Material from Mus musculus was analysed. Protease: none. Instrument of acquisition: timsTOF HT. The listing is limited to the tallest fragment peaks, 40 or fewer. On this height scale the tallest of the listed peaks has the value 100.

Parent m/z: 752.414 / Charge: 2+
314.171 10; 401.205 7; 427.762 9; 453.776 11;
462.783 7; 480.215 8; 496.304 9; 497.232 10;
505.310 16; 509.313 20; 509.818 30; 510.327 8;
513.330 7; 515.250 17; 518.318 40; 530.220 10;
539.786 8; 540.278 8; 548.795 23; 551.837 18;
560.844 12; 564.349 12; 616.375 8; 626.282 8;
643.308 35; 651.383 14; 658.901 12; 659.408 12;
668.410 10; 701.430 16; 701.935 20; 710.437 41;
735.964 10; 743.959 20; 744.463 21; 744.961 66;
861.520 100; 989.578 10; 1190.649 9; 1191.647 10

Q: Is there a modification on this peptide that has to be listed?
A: Negative.

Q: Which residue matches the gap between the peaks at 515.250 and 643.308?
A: The residue mass of glutamine (Q) is 128.059, which matches the gap of 128.058.

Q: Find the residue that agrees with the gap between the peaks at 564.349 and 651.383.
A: Spacing 87.034 -> serine (S), residue mass 87.032.

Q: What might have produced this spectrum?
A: AEISNQPLSRLYL
Probability correct: 99%

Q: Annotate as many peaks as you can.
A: 314.171: b3, 401.205: b4, 497.232: b5-18, 515.250: b5, 539.786: b10-18^2, 540.278: b10-17^2, 548.795: b10^2, 564.349: y4, 626.282: b6-17, 643.308: b6, 651.383: y5, 861.520: y7, 989.578: y8, 1190.649: y10, 1191.647: b11-18